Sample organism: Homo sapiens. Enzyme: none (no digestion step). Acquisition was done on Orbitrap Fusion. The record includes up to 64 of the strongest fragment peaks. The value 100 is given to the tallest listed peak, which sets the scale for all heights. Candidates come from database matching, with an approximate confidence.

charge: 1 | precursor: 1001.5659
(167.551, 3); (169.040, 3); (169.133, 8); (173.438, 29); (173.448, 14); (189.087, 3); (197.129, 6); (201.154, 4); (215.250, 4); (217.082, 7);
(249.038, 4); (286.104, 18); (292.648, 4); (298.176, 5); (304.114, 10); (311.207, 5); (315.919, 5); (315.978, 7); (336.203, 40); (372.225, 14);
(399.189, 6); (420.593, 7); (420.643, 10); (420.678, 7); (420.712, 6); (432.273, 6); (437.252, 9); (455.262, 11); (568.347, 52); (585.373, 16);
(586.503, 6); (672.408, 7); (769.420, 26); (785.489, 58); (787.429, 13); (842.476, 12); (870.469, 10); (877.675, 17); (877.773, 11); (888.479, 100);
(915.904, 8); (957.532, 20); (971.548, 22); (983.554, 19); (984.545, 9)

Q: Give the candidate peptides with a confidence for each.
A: SESLPVRTL (confidence 99%)

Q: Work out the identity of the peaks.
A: 785.49 = y7; 568.35 = y5-NH3; 769.42 = b7; 983.55 = parent-H2O; 585.37 = y5; 842.48 = a8; 870.47 = b8; 304.11 = b3; 984.55 = parent-NH3; 217.08 = b2; 399.19 = b4-H2O; 298.18 = int SLP; 189.09 = a2

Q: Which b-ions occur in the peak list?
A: b2, b3, b7 and b8.

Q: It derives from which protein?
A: Fibronectin type III domain-containing protein 3B (FNDC3B, Q53EP0), residues 659 to 667.

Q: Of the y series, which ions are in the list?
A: y5 and y7.